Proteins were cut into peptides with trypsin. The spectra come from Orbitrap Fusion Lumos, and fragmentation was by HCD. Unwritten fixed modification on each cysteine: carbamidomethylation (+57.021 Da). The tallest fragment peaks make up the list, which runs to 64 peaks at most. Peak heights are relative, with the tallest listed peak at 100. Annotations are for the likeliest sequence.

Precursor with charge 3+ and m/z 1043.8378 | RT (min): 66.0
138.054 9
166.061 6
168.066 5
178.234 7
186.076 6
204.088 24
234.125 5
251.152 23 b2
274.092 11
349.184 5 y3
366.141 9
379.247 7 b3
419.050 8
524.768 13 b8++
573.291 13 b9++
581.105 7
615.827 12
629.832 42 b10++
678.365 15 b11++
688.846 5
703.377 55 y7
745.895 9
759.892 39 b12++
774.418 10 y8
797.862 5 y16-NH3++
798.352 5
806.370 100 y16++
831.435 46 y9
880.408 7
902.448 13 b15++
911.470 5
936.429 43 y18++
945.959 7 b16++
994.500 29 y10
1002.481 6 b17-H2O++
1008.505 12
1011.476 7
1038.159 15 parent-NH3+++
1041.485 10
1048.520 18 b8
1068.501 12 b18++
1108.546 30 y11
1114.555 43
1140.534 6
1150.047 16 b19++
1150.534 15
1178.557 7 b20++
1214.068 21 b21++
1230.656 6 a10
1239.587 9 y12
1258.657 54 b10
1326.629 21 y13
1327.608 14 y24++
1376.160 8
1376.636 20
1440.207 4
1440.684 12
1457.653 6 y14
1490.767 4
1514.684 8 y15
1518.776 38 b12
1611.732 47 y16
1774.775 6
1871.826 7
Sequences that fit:
- IHKPHFCQPLPYPGMSMNYGAP(ox)GLASSR - 99%
Mods: oxidation on P22; Monoisotopic mass: 3128.4783 Da; Neutral mass: 3128.492 Da